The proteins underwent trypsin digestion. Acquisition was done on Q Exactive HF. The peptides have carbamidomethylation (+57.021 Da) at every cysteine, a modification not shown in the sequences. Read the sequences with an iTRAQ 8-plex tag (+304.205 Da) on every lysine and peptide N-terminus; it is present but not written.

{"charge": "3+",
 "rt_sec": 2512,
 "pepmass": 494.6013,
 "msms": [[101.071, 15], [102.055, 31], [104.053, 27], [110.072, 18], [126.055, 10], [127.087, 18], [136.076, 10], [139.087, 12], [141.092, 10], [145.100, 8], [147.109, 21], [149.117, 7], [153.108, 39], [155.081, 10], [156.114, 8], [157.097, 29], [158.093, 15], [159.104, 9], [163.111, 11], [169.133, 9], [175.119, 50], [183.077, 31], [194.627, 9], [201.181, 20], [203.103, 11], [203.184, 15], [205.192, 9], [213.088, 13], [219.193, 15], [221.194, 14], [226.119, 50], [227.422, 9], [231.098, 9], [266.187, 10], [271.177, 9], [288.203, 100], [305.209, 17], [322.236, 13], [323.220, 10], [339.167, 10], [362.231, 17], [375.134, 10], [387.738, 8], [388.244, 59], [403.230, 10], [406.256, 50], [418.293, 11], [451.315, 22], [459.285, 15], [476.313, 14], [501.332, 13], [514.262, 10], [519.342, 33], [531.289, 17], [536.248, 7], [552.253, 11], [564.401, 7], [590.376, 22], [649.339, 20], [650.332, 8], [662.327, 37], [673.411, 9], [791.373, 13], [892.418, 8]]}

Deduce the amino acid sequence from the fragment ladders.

For precursor m/z 494.6013 and charge 3+: neutral mass 1480.782 Da.

y series from the C-terminal end, starting value H2O + H+ (19.018):
y1 175.119: +156.101 = R
y2 288.203: +113.084 = L/I
y3 403.230: +115.027 = D
y4 531.289: +128.059 = Q
y5 662.327: +131.038 = M
y6 791.373: +129.046 = E
y7 892.418: +101.045 = T
Whole peptide (MH+) minus the last y ion: 589.37 = tentatively V + W, after taking off the terminal +304.21, order unknown

b ladder, read from the N-terminal end, beginning with a proton (1.007):
b1 406.256: +405.249 = T with the terminal +304.21
b2 519.342: +113.086 = L/I
b3 590.376: +71.034 = A

Match = TLATEMQDLR, mass (calc.) = 1480.786 Da. The steps do not tell L from I, so the letters chosen there are not shown by the ladders.

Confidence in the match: very high
Labelled peaks: y1 at 175.12, y2 at 288.20, y3 at 403.23, y4 at 531.29, y5 at 662.33, y6 at 791.37, y7 at 892.42, b1 at 406.26, b2 at 519.34, b3 at 590.38, y1-NH3 at 158.09, y2-NH3 at 271.18, y4-NH3 at 514.26, b2-H2O at 501.33, b4-H2O at 673.41, MQD internal at 375.13, immonium Q at 101.07, immonium E at 102.06, immonium M at 104.05